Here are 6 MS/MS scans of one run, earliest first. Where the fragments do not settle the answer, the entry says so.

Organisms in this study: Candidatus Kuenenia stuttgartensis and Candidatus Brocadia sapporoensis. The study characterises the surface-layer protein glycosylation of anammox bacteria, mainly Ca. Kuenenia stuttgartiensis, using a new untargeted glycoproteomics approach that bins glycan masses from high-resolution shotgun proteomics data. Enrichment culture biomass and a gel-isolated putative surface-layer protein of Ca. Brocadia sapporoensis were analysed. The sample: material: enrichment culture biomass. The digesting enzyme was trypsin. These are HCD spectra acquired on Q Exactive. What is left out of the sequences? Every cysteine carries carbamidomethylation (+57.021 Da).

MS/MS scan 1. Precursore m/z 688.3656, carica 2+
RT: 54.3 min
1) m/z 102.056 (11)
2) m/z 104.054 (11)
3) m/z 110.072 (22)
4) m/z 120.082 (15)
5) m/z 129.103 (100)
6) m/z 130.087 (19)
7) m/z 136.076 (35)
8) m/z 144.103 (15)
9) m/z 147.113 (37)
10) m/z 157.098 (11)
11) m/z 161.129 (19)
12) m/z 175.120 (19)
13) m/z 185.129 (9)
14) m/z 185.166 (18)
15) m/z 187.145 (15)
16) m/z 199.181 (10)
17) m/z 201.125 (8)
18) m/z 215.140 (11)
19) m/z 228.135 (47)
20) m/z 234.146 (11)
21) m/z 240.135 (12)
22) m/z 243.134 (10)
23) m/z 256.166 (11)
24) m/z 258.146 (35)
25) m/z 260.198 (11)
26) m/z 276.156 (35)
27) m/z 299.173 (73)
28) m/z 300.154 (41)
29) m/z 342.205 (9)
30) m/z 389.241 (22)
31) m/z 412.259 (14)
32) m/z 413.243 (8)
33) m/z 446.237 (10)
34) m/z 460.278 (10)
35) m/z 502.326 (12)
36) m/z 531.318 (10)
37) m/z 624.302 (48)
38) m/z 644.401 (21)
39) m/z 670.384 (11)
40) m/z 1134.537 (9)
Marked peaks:
  129.103 y1-H2O
  624.302 y11²⁺
  147.113 y1
  130.087 y1-NH3
  104.054 imm M
  102.056 imm E
  1134.537 y10
Suggested sequence: KLDEEVAAE[+14.0157]MVK (prob. 10%); or KLDE[+14.0157]EVAAEMVK (prob. 10%); or KLDEE[+14.0157]VAAEMVK (prob. 10%)
The fragments leave the site open.

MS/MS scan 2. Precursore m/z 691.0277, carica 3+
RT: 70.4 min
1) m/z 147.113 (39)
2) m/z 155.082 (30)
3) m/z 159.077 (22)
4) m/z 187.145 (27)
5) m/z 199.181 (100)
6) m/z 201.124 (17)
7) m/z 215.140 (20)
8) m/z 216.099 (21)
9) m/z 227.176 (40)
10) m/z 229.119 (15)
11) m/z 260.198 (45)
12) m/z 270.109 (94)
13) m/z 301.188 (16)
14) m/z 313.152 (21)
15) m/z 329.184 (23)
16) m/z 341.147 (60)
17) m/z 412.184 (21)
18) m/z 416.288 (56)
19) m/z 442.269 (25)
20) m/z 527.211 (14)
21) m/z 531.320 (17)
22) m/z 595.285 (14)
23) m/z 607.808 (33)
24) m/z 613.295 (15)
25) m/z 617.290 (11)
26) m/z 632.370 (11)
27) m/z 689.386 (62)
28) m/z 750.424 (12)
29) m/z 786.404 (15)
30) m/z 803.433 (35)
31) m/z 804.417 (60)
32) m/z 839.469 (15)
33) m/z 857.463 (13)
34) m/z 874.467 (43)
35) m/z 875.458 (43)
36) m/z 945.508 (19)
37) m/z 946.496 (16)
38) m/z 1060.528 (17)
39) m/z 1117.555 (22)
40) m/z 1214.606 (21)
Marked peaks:
  199.181 a2
  270.109 int PGN[+0.9840]
  689.386 y7
  341.147 int APGN[+0.9840]
  416.288 y4
  260.198 y2
  874.467 y9
  227.176 b2
  147.113 y1
  803.433 y8
  607.808 y13²⁺
  155.082 int PG
  187.145 int IT-CO
  442.269 b5
  329.184 int ITGG
  1117.555 y12
  159.077 int TG
  216.099 int TGG
  1214.606 y13
  412.184 int PGN[+0.9840]AA
  313.152 int SAPG
  215.140 int IT
  945.508 y10
  531.320 y5
  1060.528 y11
  839.469 b10-H2O
  786.404 y8-NH3
  632.370 y6
Suggested sequence: LITGGLGSSAPGN[+0.9840]AANGTDGVLK (prob. 70%); or LITGGLGSSAPGNAAN[+0.9840]GTDGVLK (prob. 25%)
The fragments leave the site open.
From protein: S-layer protein (KsCSTR_09970, A0A6G7GLF5)

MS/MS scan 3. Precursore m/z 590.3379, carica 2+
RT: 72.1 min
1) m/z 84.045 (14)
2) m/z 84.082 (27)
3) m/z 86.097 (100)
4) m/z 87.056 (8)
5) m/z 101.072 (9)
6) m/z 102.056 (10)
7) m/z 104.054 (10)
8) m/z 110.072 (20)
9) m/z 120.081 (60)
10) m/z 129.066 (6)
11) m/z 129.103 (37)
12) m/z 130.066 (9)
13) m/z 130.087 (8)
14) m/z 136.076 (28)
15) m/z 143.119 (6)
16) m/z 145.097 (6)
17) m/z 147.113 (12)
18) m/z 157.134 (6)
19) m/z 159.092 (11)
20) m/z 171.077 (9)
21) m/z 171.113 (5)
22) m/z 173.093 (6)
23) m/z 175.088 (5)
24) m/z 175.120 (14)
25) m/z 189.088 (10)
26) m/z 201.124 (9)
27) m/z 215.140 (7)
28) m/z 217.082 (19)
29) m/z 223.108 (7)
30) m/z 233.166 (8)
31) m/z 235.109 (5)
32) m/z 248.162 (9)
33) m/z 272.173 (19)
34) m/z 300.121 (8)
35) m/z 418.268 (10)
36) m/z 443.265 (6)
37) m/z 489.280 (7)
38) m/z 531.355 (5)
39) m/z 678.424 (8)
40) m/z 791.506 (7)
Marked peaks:
  86.097 imm L/I
  120.081 imm F
  129.103 y1-H2O
  84.082 imm K-NH3
  217.082 b2
  147.113 y1
  189.088 a2
  418.268 y4
  248.162 y2
  300.121 b3-H2O
  678.424 y6
  130.087 y1-NH3
  215.140 int IT
  791.506 y7
  145.097 int TA-CO
  143.119 int LG-CO
  173.093 int TA
  171.113 int LG
  531.355 y5
Suggested sequence: TDTALFLGITK (prob. 99%)
PTMs: none

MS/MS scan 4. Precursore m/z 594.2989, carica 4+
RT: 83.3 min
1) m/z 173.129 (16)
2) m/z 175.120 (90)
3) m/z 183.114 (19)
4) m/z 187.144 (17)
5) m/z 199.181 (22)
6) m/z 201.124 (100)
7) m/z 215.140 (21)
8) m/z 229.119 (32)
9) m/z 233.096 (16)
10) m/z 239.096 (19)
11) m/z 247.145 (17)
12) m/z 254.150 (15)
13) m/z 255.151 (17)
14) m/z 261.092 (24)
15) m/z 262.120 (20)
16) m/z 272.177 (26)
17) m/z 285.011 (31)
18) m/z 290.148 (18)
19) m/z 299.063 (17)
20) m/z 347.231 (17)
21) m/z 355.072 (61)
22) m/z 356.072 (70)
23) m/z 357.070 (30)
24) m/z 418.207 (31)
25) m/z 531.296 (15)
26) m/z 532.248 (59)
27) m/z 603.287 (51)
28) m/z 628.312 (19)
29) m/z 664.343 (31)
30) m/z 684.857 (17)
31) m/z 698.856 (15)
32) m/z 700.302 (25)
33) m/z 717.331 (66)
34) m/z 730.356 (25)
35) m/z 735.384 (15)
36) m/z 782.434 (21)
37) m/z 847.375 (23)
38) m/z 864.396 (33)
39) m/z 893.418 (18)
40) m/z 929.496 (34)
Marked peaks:
  175.120 y1
  717.331 y6
  532.248 y4
  603.287 y5
  864.396 y7
  418.207 y3
  700.302 y6-NH3
  847.375 y7-NH3
  290.148 y2
  698.856 b11²⁺
Suggested sequence: KYYGDDNKWLLIFNANQDR as its M+1 isotope (prob. 90%)
PTMs: none; From protein: LysM domain/BON superfamily protein (KsCSTR_05360, Q1Q042)

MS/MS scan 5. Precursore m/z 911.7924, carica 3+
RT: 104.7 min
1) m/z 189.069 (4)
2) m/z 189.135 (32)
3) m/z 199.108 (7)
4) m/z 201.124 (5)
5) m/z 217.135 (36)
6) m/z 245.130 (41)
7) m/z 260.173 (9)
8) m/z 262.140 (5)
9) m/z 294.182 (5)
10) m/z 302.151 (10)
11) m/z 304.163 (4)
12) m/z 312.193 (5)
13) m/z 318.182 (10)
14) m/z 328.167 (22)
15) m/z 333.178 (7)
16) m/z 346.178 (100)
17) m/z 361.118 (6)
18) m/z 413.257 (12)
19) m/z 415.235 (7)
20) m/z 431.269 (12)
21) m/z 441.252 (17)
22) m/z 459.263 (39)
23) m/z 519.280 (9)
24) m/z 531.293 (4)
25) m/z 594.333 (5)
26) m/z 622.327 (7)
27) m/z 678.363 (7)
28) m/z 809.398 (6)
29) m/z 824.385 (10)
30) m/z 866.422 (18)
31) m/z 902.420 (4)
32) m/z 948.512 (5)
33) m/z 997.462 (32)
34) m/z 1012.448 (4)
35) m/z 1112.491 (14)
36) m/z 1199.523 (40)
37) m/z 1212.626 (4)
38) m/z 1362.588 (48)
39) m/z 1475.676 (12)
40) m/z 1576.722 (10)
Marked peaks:
  519.280 y5
  333.178 y3
  361.118 b4
  948.512 y17²⁺
  262.140 y2
  189.069 b2
  1212.626 y11
Suggested sequence: MGGDEFTVLLTQVEHESNIISVADK as its M+1 isotope (prob. 90%)
PTMs: none

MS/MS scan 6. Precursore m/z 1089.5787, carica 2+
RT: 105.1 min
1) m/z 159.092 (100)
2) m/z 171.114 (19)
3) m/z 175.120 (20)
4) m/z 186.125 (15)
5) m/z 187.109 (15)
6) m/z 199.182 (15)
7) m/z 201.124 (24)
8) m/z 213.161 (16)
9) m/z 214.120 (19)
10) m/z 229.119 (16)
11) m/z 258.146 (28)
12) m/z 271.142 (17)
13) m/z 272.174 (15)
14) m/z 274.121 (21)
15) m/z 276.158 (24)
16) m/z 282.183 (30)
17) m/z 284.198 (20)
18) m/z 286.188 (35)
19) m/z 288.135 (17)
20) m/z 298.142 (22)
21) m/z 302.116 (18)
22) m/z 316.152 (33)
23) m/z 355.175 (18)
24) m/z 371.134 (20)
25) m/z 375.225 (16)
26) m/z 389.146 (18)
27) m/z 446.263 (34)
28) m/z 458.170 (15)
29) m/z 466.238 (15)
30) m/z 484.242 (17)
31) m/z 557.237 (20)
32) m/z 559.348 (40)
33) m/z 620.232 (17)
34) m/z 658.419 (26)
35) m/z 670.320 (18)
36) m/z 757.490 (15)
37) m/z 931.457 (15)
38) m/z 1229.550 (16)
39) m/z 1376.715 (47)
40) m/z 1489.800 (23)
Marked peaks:
  159.092 imm W
  1376.715 y13
  559.348 y5
  446.263 y4
  316.152 b3
  258.146 y2-H2O
  658.419 y6
  201.124 b2
  276.158 y2
  1489.800 y14
  298.142 b3-H2O
  274.121 int WS
  284.198 int VLA
  371.134 int SDW-H2O
  171.114 int IG
  302.116 int DW
  389.146 int SDW
  670.320 b6-H2O
  375.225 y3
  229.119 int VE
  213.161 int VI
  187.109 int SV
  757.490 y7
Suggested sequence: LSDWSVIGN[+0.9840]GFQDVVLAVEK as its M+1 isotope (prob. 85%); or LSDWSVIGNGFQ[+0.9840]DVVLAVEK as its M+1 isotope (prob. 5%)
PTMs: deamidation on N9